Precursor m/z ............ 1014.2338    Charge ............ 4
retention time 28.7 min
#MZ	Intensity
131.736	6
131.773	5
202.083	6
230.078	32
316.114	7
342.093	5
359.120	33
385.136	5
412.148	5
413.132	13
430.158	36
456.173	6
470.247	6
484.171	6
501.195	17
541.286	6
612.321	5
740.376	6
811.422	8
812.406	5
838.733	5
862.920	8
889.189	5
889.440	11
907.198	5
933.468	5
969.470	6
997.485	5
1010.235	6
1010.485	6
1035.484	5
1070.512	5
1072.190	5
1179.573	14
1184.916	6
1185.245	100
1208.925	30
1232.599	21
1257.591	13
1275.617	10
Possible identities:
- NDEAAPLELRGPNYPNYAMNVGHQ(+0.98)GEYAGIAQAAHSAR - 45%
- NDEAAPLELRGPNYPNYAMN(+0.98)VGHQGEYAGIAQAAHSAR - 20%
- NDEAAPLELRGPNYPNYAMNVGHQGEYAGIAQ(+0.98)AAHSAR - 15%
Peaks accounted for, taking the likeliest candidate:
y33³⁺: 1185.245
b4: 430.158
b3: 359.120
b2: 230.078
y34³⁺: 1208.925
y35³⁺: 1232.599
b5: 501.195
y24²⁺: 1257.591
b4-NH3: 413.132
y36³⁺: 1275.617
y17²⁺: 862.920
y8: 811.422
internal DEA: 316.114
y7: 740.376
b5-NH3: 484.171
a2: 202.083
y4: 470.247
y5: 541.286
y19²⁺: 969.470
y6: 612.321
y21²⁺: 1070.512
b3-NH3: 342.093
y30³⁺: 1072.190
b4-H2O: 412.148
y24³⁺: 838.733

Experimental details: The study covers Nitratidesulfovibrio vulgaris str. Hildenborough and Methanococcus maripaludis S2. Sample details: treatment: monoculture; material: whole cells; medium: CCMA medium, anaerobic, 37 °C; time: stationary phase. Cleavage enzyme: trypsin. Mass spectrometer: Orbitrap Exploris 480. Fragmentation method: HCD.